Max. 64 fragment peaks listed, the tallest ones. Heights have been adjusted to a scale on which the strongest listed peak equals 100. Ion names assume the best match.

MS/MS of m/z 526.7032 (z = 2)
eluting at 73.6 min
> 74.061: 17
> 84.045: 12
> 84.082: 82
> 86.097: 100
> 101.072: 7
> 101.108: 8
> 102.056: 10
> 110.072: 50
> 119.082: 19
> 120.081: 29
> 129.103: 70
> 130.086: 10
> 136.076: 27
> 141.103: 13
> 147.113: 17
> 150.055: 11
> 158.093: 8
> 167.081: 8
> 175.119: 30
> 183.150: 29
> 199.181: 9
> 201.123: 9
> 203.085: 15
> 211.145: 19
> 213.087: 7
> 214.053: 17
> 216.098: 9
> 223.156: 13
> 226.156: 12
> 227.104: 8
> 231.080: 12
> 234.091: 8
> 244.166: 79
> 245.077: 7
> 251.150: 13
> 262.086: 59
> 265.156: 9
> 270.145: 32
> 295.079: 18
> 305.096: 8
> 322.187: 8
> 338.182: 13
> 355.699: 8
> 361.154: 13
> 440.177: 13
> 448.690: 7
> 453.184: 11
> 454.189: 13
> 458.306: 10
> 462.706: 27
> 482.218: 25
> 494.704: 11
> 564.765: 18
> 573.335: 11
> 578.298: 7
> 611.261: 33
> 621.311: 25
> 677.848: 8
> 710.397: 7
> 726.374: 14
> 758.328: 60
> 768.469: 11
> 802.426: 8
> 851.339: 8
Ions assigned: 84.045: imm E-H2O | 102.056: imm E | 120.081: imm F | 158.093: y(1)-NH3 | 175.119: y(1) | 231.080: b(2)-CH4SO | 295.079: b(2) | 322.187: y(2) | 453.184: y(6)++ | 482.218: y(3) | 494.704: prec-CH4SO++ | 611.261: y(4) | 758.328: y(5)
Peptide: M[Oxidation]M[Oxidation]FEC[Carbamidomethyl]FR
Estimated confidence: secure
Not ruled out: none in contention
Modified residues: oxidation on M1, oxidation on M2 and carbamidomethylation on C5
Monoisotopic mass: 1051.3925 Da
Bond coverage: 6 of 6
Order taken from the database: none

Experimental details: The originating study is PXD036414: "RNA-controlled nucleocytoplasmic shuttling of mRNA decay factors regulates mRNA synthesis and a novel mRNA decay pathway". The biological material was derived from Saccharomyces cerevisiae. Recorded for this sample: treatment: anti-FLAG pull-down (bait Xrn1-FLAG); extract: SDS-PAGE in-gel tryptic digest. Proteins were proteolysed with trypsin. Run on Q Exactive, fragmented with HCD.